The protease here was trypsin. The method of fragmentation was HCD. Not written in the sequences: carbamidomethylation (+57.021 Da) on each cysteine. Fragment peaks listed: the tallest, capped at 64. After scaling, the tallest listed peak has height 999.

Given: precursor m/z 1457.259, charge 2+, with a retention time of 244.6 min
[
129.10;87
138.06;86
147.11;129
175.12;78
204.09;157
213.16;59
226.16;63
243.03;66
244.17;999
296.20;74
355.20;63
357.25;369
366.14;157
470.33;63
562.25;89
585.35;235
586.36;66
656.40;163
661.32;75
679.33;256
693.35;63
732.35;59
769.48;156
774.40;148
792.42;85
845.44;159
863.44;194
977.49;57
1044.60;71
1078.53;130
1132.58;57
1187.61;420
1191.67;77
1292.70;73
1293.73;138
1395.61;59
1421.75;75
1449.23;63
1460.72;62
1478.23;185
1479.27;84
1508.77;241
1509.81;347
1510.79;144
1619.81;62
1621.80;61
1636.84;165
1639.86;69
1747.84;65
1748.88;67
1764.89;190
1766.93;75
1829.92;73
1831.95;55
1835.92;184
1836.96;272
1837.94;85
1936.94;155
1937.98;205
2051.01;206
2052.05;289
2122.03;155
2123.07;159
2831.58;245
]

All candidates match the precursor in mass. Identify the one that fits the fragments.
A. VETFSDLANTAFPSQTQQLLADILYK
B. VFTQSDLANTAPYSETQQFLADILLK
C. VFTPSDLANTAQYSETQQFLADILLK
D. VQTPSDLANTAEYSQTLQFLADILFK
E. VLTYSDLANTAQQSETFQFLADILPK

Option E. The matched b and y ions number 1 for A, 4 for B, 1 for C, 1 for D and 22 for E.

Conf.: 99%
Peak annotations: 129.10 = y1-18 | 147.11 = y1 | 213.16 = b2 | 244.17 = y2 | 296.20 = b3-18 | 357.25 = y3 | 470.33 = y4 | 585.35 = y5 | 656.40 = y6 | 661.32 = b6-18 | 679.33 = b6 | 769.48 = y7 | 774.40 = b7-18 | 792.42 = b7 | 845.44 = b8-18 | 863.44 = b8 | 977.49 = b9 | 1044.60 = y9 | 1078.53 = b10 | 1191.67 = y10 | 1292.70 = y11 | 1421.75 = y12 | 1508.77 = y13 | 1619.81 = y14-17 | 1621.80 = b15 | 1636.84 = y14 | 1747.84 = y15-17 | 1764.89 = y15 | 1835.92 = y16 | 2051.01 = y18 | 2122.03 = y19